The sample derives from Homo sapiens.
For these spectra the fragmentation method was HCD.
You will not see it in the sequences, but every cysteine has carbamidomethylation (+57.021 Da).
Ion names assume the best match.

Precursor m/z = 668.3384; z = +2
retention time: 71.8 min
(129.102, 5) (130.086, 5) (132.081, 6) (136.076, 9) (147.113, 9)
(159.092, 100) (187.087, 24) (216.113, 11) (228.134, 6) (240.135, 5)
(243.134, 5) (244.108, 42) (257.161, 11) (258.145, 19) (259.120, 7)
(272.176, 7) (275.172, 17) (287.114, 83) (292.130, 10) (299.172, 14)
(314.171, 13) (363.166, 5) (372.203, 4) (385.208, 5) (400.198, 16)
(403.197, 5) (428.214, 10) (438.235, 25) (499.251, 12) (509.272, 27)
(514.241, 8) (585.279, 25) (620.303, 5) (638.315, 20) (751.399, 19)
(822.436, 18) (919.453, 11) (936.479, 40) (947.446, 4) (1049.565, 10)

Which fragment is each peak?
ion	m/z
y1	147.11
y2	275.17
y3	438.24
y4	509.27
y5	638.32
y6	751.40
y7	822.44
y8	936.48
y9	1049.57
b2	287.11
b3	400.20
b4	514.24
b5	585.28
y1-H2O	129.10
y1-NH3	130.09
y2-H2O	257.16
y2-NH3	258.15
y5-H2O	620.30
y8-NH3	919.45
a2	259.12
a3	372.20
int. IN	228.13
int. LE	243.13
int. YQ	292.13
int. INA	299.17
int. ALE	314.17
int. AYQ	363.17
int. ALEA	385.21
int. NALE	428.21
Imm-Y	136.08
Imm-W	159.09

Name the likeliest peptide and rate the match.
(+43.01)-GWINALEAYQK, near certain, 99%